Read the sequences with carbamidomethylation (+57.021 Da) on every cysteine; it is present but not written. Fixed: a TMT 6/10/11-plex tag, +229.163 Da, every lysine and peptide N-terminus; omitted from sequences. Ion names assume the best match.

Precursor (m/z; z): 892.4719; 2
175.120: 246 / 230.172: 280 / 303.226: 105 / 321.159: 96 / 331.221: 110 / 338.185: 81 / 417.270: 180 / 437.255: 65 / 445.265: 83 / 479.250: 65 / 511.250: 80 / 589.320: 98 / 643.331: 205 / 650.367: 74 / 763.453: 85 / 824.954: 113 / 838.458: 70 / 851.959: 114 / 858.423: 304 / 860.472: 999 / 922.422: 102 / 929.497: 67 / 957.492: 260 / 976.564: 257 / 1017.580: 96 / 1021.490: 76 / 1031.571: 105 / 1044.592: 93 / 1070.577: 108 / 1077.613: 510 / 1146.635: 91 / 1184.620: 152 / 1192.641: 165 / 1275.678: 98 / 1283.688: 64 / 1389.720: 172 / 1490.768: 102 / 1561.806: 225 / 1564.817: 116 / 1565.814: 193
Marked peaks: {"y1 +R": 175.120, "y2 +Y": 338.185, "y3 +V": 437.255, "y5 +NV": 650.367, "y6 +I": 763.453, "y8 +NV": 976.564, "y9 +T": 1077.613, "y10 +D": 1192.641, "b1 +T": 331.221, "b2 +N": 445.265, "b6": 922.422, "b7 +V": 1021.490, "y2-NH3": 321.159, "y11-CH4SO": 1275.678, "y12-CH4SO": 1389.720, "b4-CH4SO": 643.331, "b6-CH4SO": 858.423, "b7-CH4SO": 957.492, "b8-CH4SO": 1070.577, "b9-CH4SO": 1184.620, "b10-CH4SO": 1283.688, "a1": 303.226, "a2": 417.270, "prec-CH4SO++": 860.472, "whole tag": 230.172}
Top hit: TNM[Oxidation]DTNVINVVYR
How sure: 0.99
Mods: oxidation on M3; Chemical formula: C73[13C]4H127N20[15N]O25S; Mass error: +8.7 ppm; Share of listed intensity explained: 75%; Protein match: Ribosome hibernation promoting factor (hpf, B8FYZ1); Measured neutral mass: 1782.929 Da; Specificity: one end was not made by the enzyme; Residues whose order the peaks leave open: N9-V10

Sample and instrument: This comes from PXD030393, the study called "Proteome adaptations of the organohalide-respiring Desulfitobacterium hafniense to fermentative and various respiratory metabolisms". The specimen is from Desulfitobacterium hafniense DCB-2. Conditions of this sample: strain: DCB-2; material: cells; extract: OFF-Gel peptide fraction; fraction: 04. Digested with trypsin. Which instrument and fragmentation? Orbitrap Fusion Lumos and HCD.